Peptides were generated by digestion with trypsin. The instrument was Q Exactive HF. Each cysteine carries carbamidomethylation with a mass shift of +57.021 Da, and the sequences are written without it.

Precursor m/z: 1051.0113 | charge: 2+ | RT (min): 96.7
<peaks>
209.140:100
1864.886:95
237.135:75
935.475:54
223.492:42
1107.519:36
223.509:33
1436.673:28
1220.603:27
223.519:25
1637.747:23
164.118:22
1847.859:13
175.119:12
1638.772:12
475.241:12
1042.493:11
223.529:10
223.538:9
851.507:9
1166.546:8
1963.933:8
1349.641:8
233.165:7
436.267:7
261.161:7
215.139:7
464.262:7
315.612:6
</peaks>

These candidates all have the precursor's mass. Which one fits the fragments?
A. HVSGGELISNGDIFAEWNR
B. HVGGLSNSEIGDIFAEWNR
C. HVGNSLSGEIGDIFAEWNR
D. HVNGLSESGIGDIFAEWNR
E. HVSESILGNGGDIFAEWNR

Answer: B
The b and y ions that match come to 8 for A, 13 for B, 10 for C, 9 for D and 8 for E.

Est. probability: 99%
Peaks accounted for: 175.119 (y(1)) | 209.140 (a(2)) | 233.165 (internal IF-CO) | 237.135 (b(2)) | 261.161 (internal IF) | 436.267 (a(5)) | 464.262 (b(5)) | 475.241 (y(3)) | 935.475 (y(7)) | 1042.493 (precursor-NH3(2+)) | 1107.519 (y(9)) | 1166.546 (b(12)) | 1220.603 (y(10)) | 1349.641 (y(11)) | 1436.673 (y(12)) | 1637.747 (y(14)) | 1847.859 (y(17)-NH3) | 1864.886 (y(17)) | 1963.933 (y(18))